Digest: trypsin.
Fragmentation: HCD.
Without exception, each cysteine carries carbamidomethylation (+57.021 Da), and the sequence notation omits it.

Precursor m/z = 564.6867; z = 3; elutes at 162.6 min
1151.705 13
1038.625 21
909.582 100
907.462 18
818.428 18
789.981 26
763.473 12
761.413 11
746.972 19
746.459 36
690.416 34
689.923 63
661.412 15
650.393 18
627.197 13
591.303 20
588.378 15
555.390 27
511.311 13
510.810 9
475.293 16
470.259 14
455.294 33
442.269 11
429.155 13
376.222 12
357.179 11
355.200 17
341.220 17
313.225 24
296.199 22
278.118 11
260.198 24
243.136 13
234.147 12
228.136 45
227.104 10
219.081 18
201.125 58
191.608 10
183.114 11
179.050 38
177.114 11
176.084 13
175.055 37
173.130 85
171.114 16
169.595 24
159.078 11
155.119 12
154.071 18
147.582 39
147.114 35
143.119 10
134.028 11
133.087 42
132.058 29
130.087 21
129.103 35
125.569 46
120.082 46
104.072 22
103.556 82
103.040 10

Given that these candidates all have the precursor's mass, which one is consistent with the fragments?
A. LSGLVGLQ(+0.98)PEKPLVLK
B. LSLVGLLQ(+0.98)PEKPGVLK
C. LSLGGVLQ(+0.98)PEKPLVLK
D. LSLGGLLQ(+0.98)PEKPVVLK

Candidate D. The number of matched b and y ions is 6 for A, 6 for B, 7 for C and 12 for D.

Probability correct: 0.99
Peak labels: y(8) (909.582), a(2) (173.130), y(13)++ (689.923), b(2) (201.125), LGG internal (228.136), y(14)++ (746.459), y(1)-H2O (129.103), y(1) (147.114), y(8)++ (455.294), y(5) (555.390), y(15)++ (789.981), y(2) (260.198), b(3)-H2O (296.199), y(9) (1038.625), y(1)-NH3 (130.087), PEKPVV internal (650.393), PEK internal (355.200), LGGL internal (341.220), y(12)++ (661.412), y(10) (1151.705), b(2)-H2O (183.114), y(9)-H2O++ (510.810)